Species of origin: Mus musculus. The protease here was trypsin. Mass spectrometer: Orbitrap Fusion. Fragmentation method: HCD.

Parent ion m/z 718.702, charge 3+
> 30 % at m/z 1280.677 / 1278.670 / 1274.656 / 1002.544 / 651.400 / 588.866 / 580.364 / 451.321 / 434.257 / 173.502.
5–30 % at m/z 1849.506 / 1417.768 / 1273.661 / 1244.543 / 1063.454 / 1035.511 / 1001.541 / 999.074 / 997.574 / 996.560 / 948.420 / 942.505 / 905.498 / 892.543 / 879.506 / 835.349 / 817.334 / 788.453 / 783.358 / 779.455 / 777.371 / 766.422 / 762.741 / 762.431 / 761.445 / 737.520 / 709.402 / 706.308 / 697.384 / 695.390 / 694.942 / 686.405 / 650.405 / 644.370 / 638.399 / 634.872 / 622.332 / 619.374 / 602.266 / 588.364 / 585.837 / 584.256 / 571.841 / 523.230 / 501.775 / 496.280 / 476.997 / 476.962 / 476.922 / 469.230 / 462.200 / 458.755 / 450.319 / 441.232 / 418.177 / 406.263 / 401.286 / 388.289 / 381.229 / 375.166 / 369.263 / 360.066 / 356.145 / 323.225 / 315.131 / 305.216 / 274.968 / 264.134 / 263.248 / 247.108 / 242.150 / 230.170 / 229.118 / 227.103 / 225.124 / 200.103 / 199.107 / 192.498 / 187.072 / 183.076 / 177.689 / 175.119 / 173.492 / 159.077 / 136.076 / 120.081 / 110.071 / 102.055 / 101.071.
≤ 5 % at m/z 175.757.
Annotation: 101.071 a1; 102.055 immonium E; 136.076 immonium Y; 264.134 a2; 305.216 cleaved tag; 315.131 int DAQ; 356.145 int PEE; 375.166 b3-18; 381.229 y4-18^2; 451.321 y1; 462.200 b4-18; 469.230 int PEEI; 580.364 y2; 584.256 int PEEID; 651.400 y3; 706.308 b6; 761.445 y4-18; 762.431 y4-17; 779.455 y4; 817.334 b7-18; 835.349 b7; 892.543 y5; 1063.454 b9; 1244.543 b11-18
Rank 1: QYTSPEEIDAQLQAEK[TMTpro]
Estimated confidence: near certain
Mods: a TMTpro tag on K16; Formula: C87[13C]7H149N21[15N]2O34; Calculated mass: 2153.0813 Da; Bond coverage: 8 of 15; Protein: 28 kDa heat- and acid-stable phosphoprotein (Pdap1, Q3UHX2); Species: Mus musculus; Measured neutral mass: 2153.084 Da; Order not fixed by the main ion series: Q1-E6, I8-D9, A10-Q11